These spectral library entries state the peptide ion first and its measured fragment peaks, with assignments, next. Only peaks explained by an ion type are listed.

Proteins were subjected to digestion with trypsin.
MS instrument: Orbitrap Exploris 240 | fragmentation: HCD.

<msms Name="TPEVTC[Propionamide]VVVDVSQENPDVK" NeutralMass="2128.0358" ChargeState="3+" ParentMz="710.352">
<peak_mz>916.435 801.379 458.260 900.448 701.345 1114.542 1130.531 246.181 572.303 829.403 1229.597 215.102 187.107 427.218 1015.504 216.098 812.379 314.171 528.266 213.087 684.305 783.370 999.511 326.171 899.417 882.439 312.156 328.152 510.255 898.431 773.388</peak_mz>
<rel_int>100 73 61 51 49 38 38 36 30 26 26 26 25 23 22 20 19 18 18 14 13 13 11 11 10 10 9 9 8 7 7</rel_int>
<ann>"y8+" "b7+" "y4+" "b8+" "y6+" "b10+" "y10+" "y2+" "y5+" "y7+" "y11+" "int VD" "int VS" "b4+" "y9+" "int SQ" "y7-NH3+" "int VVD" "b5+" "int PD" "b6-H2O+" "b7-H2O+" "b9+" "int PEV" "y8-NH3+" "b8-H2O+" "int PDV" "b3+" "b5-H2O+" "y8-H2O+" "a7+"</ann>
</msms>
Est. probability: 95%
Competing matches: PTEVTC[Propionamide]VVVDVSQENPDVK | 5%